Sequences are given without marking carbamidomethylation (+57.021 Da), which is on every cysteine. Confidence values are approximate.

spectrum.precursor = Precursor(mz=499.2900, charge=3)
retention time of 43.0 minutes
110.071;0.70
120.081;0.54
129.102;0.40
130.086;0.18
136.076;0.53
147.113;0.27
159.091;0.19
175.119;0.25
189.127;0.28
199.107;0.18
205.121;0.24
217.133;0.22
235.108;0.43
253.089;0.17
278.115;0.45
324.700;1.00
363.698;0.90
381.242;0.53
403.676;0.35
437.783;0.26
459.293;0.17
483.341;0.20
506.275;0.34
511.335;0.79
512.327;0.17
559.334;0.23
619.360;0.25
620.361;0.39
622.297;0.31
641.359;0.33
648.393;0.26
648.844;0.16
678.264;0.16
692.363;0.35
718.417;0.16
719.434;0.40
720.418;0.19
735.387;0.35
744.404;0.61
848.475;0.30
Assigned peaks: 147.113 y1, 622.297 y5, 735.387 y6, 848.475 y7, 511.335 b5, 648.393 b6, 324.700 b6++, 381.242 b7++, 437.783 b8++, 559.334 b10++, 129.102 y1-H2O, 130.086 y1-NH3, 483.341 a5, 110.071 imm(H), 159.091 imm(W)
Candidate peptides:
1. RALGIHLLWGTMK | secure
Modified residues: none
Monoisotopic mass: 1494.8493 Da
Neutral mass: 1494.848 Da

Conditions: Experimental condition: run type: standard. Fragmentation used: HCD. No biological sample was used; the peptides were synthesised.